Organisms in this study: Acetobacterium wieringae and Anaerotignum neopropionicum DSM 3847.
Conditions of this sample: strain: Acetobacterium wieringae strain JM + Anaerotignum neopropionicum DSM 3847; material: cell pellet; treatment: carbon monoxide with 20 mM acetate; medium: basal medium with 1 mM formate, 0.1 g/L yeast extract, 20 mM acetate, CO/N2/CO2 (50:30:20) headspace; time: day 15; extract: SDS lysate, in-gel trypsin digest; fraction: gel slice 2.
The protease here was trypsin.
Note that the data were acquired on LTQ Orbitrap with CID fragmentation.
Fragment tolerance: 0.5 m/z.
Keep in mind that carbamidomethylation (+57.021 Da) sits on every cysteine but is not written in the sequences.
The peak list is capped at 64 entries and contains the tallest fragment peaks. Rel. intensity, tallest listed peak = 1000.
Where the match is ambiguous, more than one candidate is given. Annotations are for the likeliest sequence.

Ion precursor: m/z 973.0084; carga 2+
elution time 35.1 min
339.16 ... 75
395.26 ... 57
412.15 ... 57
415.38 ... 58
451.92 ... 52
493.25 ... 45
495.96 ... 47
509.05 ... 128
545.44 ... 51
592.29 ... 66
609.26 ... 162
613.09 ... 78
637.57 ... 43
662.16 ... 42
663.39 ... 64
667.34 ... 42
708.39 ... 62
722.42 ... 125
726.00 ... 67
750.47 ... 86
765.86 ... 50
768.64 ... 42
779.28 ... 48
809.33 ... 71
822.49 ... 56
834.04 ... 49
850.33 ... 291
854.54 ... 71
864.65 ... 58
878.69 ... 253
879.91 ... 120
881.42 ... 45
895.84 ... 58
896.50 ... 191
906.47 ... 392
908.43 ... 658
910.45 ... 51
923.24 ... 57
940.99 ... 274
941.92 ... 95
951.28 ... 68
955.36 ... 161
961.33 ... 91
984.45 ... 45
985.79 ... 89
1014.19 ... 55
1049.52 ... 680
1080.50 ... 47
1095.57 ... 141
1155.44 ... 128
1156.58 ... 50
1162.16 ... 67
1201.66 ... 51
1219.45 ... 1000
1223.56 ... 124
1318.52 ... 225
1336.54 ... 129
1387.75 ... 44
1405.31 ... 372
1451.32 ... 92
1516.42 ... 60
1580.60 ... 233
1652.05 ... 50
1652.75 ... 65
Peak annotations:
mz,ion
722.42,y6
850.33,y8 +GA
1049.52,y10 +AQ
1219.45,y12 +GI
1318.52,y13 +V
1405.31,y14 +S
412.15,b5
896.50,b10
1095.57,b12 +AQ
1223.56,b14 +GA
1336.54,b15 +I
1580.60,b17 +DE
961.33,y9-NH3
708.39,b8-H2O
609.26,y5 or b7-H2O
Likeliest peptide: IGIGAQSVGIAQGAIDEAM[+15.9949]K [confident]
Precursor mass error: +1.9 ppm
Bond coverage: 9 of 19
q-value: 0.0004
Source protein: Acyl-CoA dehydrogenase (acdA_1, A0A136WBL6)
Organism: Anaerotignum neopropionicum
Observed mass: 1944.002 Da
Stretches of unproven order: I1-A5, G9-I10, A11-Q12, G13-A14, D16-E17, A18-K20